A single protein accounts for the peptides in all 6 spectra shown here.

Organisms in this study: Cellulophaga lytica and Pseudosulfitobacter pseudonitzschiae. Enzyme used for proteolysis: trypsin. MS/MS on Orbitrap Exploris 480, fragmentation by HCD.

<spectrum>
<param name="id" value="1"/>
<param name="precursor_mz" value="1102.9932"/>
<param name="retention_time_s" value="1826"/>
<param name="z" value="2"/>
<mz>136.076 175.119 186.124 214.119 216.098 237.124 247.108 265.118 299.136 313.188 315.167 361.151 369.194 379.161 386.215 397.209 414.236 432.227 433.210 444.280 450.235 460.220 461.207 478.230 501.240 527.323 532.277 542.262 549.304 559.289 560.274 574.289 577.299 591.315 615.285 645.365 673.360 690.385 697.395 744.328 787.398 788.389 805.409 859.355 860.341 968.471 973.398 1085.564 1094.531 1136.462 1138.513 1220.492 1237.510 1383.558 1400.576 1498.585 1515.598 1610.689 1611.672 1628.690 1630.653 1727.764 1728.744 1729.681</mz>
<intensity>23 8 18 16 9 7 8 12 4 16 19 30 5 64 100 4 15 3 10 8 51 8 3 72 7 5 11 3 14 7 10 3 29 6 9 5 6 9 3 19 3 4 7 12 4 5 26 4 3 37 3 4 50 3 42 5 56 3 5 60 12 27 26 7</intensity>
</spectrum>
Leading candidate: YTNVVLDYTYNDENDPNR
ID confidence: 99%
Other contenders: n/a
Labelled peaks:
ion	m/z
y(3)+	386.22
b(4)+	478.23
b(3)+	379.16
y(13)+	1628.69
y(12)+	1515.60
a(4)+	450.24
y(10)+	1237.51
y(11)+	1400.58
y(9)+	1136.46
b(3)-H2O+	361.15
b(5)+	577.30
y(14)+	1727.76
y(8)+	973.40
imm Y	136.08
y(6)+	744.33
TNV internal	315.17
NV-CO internal	186.12
NVV internal	313.19
NV internal	214.12
TNVV internal	414.24
a(5)+	549.30
y(7)+	859.36
b(2)+	265.12
b(5)-NH3+	560.27
y(5)+	615.29
TN internal	216.10
b(6)+	690.39
b(4)-H2O+	460.22
b(2)-H2O+	247.11
y(1)+	175.12
b(5)-H2O+	559.29
y(4)+	501.24
b(7)+	805.41
a(2)+	237.12
b(6)-NH3+	673.36
y(12)-NH3+	1498.59
b(8)+	968.47
b(7)-NH3+	788.39
y(10)-NH3+	1220.49
y(11)-NH3+	1383.56
b(4)-NH3+	461.21
b(7)-H2O+	787.40

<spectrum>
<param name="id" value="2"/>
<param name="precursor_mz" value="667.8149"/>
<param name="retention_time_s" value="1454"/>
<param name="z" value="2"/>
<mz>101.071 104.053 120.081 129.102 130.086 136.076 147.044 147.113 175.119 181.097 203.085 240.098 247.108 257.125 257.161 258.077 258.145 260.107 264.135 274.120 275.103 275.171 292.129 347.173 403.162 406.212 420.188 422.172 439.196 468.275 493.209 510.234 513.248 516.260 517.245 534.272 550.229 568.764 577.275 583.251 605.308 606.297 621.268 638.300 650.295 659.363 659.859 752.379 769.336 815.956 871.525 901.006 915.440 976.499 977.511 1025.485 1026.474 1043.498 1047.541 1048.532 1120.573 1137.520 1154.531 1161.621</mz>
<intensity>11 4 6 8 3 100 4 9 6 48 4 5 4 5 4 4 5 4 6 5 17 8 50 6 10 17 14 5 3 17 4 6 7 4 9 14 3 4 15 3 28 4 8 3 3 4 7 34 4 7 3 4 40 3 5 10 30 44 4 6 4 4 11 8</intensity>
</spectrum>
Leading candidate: YQQYFAQMQK
ID confidence: 99%
Other contenders: n/a
Labelled peaks:
ion	m/z
imm Y	136.08
b(2)+	292.13
y(8)+	1043.50
y(7)+	915.44
y(6)+	752.38
y(8)-NH3+	1026.47
y(5)+	605.31
y(3)+	406.21
b(2)-NH3+	275.10
y(4)+	534.27
b(3)+	420.19
y(9)-NH3+	1154.53
imm Q	101.07
b(3)-NH3+	403.16
y(1)+	147.11
y(4)-NH3+	517.25
y(2)+	275.17
y(1)-H2O+	129.10
a(2)+	264.14
QYFA internal	510.23
imm F	120.08
FAQ internal	347.17
y(2)-NH3+	258.15
QQ internal	257.13
b(2)-H2O+	274.12
QM internal	260.11
imm M	104.05
y(2)-H2O+	257.16
y(4)-H2O+	516.26
y(1)-NH3+	130.09
QYF internal	439.20
b(4)+	583.25

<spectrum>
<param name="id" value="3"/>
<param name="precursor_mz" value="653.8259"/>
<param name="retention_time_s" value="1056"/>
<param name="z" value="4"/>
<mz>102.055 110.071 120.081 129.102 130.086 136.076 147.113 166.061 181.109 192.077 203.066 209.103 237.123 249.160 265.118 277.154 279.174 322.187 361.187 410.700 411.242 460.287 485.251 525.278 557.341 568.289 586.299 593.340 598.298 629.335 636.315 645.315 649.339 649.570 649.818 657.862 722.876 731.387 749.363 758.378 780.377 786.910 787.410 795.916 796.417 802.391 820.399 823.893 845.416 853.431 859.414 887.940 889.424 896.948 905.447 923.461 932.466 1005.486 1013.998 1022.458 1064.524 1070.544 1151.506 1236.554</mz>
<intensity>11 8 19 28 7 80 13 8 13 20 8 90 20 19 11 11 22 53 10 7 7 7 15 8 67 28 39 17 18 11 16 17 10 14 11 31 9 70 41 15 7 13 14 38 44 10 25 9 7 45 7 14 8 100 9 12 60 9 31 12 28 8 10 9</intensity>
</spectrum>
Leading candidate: AHLYTYASDEFEGRETGKPGQKK
ID confidence: 99%
Other contenders: n/a
Labelled peaks:
ion	m/z
y(16)++	896.95
b(2)+	209.10
imm Y	136.08
y(5)+	557.34
y(17)++	932.47
b(3)+	322.19
y(15)++	853.43
y(14)++ 13C	796.42
b(6)+	749.36
b(5)+	586.30
y(14)++	795.92
y(18)++	1014.00
y(12)++	657.86
y(19)++	1064.52
y(1)-H2O+	129.10
b(5)-H2O+	568.29
b(7)+	820.40
y(5)++	279.17
YT-CO internal	237.12
LY-CO internal	249.16
imm F	120.08
y(16)+++	598.30
y(11)++	593.34
b(4)+	485.25
y(14)-NH3++	787.41
precursor-NH3++++	649.57
y(16)-H2O++	887.94
a(2)+	181.11
y(1)+	147.11
y(14)-H2O++	786.91
b(9)+	1022.46
y(17)-H2O++	923.46
imm E	102.06
YT internal	265.12
precursor-NH3++++ 13C	649.82
LY internal	277.15
b(10)+	1151.51
b(7)-H2O+	802.39
y(13)-NH3++	722.88
y(18)-NH3++	1005.49
SD internal	203.07
imm H	110.07
b(8)-H2O+	889.42
y(1)-NH3+	130.09
y(4)+	460.29
b(7)++	410.70

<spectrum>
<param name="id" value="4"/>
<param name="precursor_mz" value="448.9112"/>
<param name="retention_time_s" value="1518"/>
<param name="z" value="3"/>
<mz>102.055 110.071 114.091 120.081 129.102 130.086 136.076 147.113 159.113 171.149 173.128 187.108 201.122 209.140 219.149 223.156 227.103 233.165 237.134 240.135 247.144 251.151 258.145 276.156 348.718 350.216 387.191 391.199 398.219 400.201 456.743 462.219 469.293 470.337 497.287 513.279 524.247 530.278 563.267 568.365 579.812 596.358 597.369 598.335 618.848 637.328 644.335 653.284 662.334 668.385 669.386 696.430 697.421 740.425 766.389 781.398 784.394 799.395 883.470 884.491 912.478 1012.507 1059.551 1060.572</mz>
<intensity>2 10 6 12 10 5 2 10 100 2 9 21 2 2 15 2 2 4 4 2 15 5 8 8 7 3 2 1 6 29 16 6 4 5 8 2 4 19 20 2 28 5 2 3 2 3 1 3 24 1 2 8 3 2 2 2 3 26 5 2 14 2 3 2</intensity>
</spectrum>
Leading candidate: SVVFLHVTGEEK
ID confidence: 99%
Other contenders: n/a
Labelled peaks:
ion	m/z
a(2)+	159.11
y(7)++	400.20
y(10)++	579.81
y(7)+	799.40
y(6)+	662.33
b(2)+	187.11
y(5)+	563.27
y(9)++	530.28
y(8)++	456.74
VF-CO internal	219.15
VF internal	247.14
y(8)+	912.48
imm F	120.08
y(1)+	147.11
imm H	110.07
y(1)-H2O+	129.10
VT-CO internal	173.13
y(2)+	276.16
VFLH internal	497.29
y(2)-H2O+	258.15
FLH internal	398.22
y(4)+	462.22
y(1)-NH3+	130.09
LH internal	251.15
HV internal	237.13
y(9)+	1059.55
LHV internal	350.22
imm E	102.06
HV-CO internal	209.14
VT internal	201.12
LH-CO internal	223.16
y(3)-H2O+	387.19
y(7)-H2O++	391.20

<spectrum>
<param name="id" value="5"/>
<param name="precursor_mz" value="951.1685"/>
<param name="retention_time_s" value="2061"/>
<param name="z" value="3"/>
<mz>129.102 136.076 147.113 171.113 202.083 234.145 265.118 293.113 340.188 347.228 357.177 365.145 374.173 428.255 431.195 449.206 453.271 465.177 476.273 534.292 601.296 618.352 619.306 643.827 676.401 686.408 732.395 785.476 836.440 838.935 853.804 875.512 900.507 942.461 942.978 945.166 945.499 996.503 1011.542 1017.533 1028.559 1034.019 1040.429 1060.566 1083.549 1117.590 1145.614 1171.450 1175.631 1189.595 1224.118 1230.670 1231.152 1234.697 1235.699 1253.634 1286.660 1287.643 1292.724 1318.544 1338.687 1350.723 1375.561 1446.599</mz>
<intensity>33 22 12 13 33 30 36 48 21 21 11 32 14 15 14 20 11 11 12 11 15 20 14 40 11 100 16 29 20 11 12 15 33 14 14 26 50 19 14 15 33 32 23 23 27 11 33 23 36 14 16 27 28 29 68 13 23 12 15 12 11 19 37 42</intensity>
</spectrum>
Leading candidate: EYVGLGIKPAKADGNYFQDVPLEISK
ID confidence: 99%
Other contenders: n/a
Labelled peaks:
ion	m/z
y(6)+	686.41
precursor-NH3+++	945.50
b(2)+	293.11
y(10)+	1175.63
a(2)+	265.12
y(1)-H2O+	129.10
b(10)+	1028.56
y(8)+	900.51
y(21)++	1145.61
b(19)++	1034.02
y(2)+	234.15
y(7)+	785.48
y(23)++	1230.67
b(20)++	1083.55
precursor-H2O+++	945.17
y(19)++	1060.57
imm Y	136.08
y(3)+	347.23
PLE internal	340.19
b(4)+	449.21
y(18)++	996.50
b(7)+	732.40
b(6)-H2O+	601.30
b(3)-H2O+	374.17
b(10)-NH3+	1011.54
b(4)-H2O+	431.20
b(6)+	619.31
GL internal	171.11
y(4)+	476.27
y(1)+	147.11
y(24)+++	853.80
b(16)++	838.94
y(11)+	1338.69
PLEI internal	453.27

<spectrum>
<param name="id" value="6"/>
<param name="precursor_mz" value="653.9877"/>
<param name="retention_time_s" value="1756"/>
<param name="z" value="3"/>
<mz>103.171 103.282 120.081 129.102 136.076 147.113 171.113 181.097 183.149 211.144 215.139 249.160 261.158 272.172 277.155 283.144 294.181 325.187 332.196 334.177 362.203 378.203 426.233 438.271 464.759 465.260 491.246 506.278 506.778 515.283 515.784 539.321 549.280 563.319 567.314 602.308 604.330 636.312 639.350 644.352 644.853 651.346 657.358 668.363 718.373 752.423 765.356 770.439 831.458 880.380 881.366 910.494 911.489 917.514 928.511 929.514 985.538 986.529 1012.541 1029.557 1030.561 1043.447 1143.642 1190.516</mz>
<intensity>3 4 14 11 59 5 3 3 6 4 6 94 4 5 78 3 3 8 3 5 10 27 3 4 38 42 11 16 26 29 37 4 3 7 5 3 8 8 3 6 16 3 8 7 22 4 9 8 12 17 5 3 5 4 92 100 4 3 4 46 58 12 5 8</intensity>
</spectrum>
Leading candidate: EKGATGIIFYDESNYPR
ID confidence: 99%
Other contenders: n/a
Labelled peaks:
ion	m/z
imm Y	136.08
y(7)+	880.38
imm F	120.08
y(8)+	1043.45
y(6)+	765.36
b(7)+	657.36
b(8)+	770.44
y(5)+	636.31
y(9)+	1190.52
y(2)+	272.17
b(9)+	917.51
b(7)-H2O+	639.35
y(4)+	549.28
Probable co-eluting peptide: YLTPLNIETNK [z=2] - y(1)+ 147.11, y(2)+ 261.16, b(2)+ 277.16, y(3)+ 362.20, b(3)+ 378.20, y(4)+ 491.25, y(5)+ 604.33, y(6)+ 718.37, y(7)+ 831.46, y(8)+ 928.51, y(9)+ 1029.56

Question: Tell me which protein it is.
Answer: Peptidase M28 (Celly_3141, F0RE03, Cellulophaga lytica).

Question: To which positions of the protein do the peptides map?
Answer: AHLYTYASDEFEGRETGKPGQKK (49-71), EYVGLGIKPAKADGNYFQDVPLEISK (79-104), EKGATGIIFYDESNYPR (202-218), YQQYFAQMQK (219-228), SVVFLHVTGEEK (355-366), YTNVVLDYTYNDENDPNR (432-449).

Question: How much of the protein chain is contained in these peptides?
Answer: 20% of the protein: 106 of 520 residues.